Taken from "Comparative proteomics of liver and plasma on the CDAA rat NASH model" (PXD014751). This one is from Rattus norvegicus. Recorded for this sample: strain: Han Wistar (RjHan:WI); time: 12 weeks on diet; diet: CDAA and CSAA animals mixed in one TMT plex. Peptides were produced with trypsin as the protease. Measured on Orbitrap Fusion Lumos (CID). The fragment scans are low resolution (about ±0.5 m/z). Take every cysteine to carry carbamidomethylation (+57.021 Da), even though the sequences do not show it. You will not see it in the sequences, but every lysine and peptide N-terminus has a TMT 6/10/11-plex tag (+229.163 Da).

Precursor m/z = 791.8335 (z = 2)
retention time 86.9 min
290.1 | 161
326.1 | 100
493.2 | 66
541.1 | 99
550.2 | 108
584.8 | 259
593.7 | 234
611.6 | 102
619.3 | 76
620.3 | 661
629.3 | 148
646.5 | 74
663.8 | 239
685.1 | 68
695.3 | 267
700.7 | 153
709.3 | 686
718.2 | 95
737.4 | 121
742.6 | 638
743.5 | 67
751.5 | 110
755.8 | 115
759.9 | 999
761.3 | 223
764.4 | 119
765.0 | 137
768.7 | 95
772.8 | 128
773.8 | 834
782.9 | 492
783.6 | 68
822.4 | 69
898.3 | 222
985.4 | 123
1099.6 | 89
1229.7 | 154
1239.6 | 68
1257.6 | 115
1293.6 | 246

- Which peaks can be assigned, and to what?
  326.1 -> y2 | 493.2 -> b7 2+ | 550.2 -> b8 2+ | 593.7 -> b9 2+ | 629.3 -> b10 2+ or b4-NH3 | 646.5 -> b4 | 685.1 -> y6 | 709.3 -> b11 2+ | 761.3 -> b5 | 782.9 -> p-H2O 2+ | 822.4 -> y7 | 898.3 -> b6 | 985.4 -> b7 | 1099.6 -> b8 | 1239.6 -> b10-H2O | 1257.6 -> b10

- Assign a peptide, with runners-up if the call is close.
  ASEEDHSNSACF (prob. 0.99)

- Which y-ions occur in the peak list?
  y2, y6 and y7.

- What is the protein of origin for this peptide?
  Caspase-7 (Casp7, A6JI19), residues 126 to 137.

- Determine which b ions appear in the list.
  b4, b5, b6, b7, b8, b9, b10 and b11.